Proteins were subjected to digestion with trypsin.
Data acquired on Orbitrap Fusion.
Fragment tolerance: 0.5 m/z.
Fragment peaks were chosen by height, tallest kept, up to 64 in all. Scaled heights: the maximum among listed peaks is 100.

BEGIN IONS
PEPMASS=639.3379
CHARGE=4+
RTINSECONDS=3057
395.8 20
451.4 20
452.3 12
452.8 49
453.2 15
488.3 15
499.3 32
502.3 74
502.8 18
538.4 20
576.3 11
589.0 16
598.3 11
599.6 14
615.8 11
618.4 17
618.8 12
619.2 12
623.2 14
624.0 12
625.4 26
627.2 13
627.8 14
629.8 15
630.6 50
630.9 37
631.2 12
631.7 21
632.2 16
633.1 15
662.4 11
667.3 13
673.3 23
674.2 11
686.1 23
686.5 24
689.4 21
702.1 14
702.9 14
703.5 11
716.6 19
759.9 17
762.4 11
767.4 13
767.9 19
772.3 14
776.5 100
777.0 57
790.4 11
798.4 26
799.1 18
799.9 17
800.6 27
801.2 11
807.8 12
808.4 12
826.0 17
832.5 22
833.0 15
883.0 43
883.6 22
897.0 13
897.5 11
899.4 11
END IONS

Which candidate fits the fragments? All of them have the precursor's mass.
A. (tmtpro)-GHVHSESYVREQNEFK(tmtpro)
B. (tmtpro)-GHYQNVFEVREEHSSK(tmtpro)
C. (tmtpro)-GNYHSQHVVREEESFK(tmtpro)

It's B: (tmtpro)-GHYQNVFEVREEHSSK(tmtpro).

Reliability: secure, 99%
Interpreted peaks:
- y1, 451.4
- b5^2, 452.8
- b2, 499.3
- b6^2, 502.3
- y2, 538.4
- y3, 625.4
- b3, 662.4
- y9^2, 702.9
- y4, 762.4
- y10^2, 776.5
- b4, 790.4
- y11^2, 826.0
- b11^2, 832.5
- y12^2, 883.0
- b12^2, 897.0